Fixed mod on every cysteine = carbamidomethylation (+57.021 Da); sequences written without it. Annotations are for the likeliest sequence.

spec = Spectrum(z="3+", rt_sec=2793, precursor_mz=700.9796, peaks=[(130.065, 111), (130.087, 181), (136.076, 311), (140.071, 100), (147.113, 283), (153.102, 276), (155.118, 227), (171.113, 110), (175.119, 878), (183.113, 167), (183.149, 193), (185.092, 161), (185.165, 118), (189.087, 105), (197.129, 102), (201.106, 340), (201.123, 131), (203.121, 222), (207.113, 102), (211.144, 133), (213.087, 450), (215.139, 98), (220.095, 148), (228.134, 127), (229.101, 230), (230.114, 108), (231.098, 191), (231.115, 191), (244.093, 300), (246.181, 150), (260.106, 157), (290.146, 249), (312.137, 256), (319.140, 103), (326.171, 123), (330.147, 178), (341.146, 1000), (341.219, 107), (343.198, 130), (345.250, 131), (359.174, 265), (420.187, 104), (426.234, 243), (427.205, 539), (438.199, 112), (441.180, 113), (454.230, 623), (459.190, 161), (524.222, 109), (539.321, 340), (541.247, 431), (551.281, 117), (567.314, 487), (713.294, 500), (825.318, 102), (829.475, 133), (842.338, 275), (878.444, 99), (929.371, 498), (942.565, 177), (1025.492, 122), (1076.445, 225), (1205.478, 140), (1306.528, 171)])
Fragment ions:
175.119,y1
183.149,a2
211.144,b2
290.146,y2
312.137,internal PMT-H2O
326.171,b3
330.147,internal PMT
341.146,internal PDQ
426.234,a4
427.205,y3
454.230,b4
459.190,internal PMTE
524.222,y4-NH3
539.321,a5
541.247,y4
551.281,internal PDQLP
567.314,b5
713.294,y6
825.318,y7-NH3
842.338,y7
878.444,b8-H2O
929.371,y8
1025.492,b9
1076.445,y9
1205.478,y10
1306.528,y11
Candidate: LPDQLPMTEFSEGDNHDR
Confidence: almost certain, 99%
Modifications: none; Elemental formula: C88H133N25O33S; Theoretical neutral mass: 2099.9218 Da; Bonds covered: 14 of 17; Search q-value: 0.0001; Organism: Equus caballus; Precursor neutral mass: 2099.917 Da; Order taken from the database: L1-P2, P6-M7, G13-D14

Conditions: Biological source: Equus caballus. Conditions of this sample: material: synovial fluid; health: healthy; collection: post mortem, abattoir; extract: ProteoMiner low-abundance protein enrichment, on-bead tryptic digest. The proteins were cleaved with trypsin. Analysis was carried out on Q Exactive.